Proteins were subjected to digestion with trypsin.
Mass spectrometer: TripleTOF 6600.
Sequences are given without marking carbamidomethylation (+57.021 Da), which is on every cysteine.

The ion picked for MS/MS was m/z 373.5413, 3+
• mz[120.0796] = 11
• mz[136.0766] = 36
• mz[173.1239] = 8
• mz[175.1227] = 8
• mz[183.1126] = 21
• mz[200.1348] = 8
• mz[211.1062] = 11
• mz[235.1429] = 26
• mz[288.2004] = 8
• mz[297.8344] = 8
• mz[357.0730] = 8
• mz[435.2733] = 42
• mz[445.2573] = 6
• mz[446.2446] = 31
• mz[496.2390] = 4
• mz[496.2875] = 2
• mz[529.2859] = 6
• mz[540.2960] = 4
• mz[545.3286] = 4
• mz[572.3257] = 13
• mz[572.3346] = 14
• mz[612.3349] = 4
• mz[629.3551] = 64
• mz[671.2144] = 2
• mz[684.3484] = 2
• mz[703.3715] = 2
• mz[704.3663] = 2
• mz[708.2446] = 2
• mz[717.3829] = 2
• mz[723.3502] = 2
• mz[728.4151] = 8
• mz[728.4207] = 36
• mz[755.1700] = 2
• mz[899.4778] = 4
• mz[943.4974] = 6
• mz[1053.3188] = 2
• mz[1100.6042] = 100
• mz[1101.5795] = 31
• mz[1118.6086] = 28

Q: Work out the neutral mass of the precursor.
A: From (m/z − 1.00728) × 3 we get 1117.602 Da.

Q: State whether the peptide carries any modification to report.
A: The answer is no.

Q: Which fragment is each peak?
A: [(629.3551, "y5"), (435.2733, "y3"), (136.0766, "immonium Y"), (728.4207, "y6"), (446.2446, "y7^2+"), (1118.6086, "precursor"), (572.3346, "y4"), (120.0796, "immonium F"), (211.1062, "b2-17"), (288.2004, "y2"), (297.8344, "y7^3+"), (529.2859, "b5-18"), (612.3349, "y5-17"), (684.3484, "b6")]

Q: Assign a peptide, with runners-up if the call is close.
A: QVYVGHFLR [high]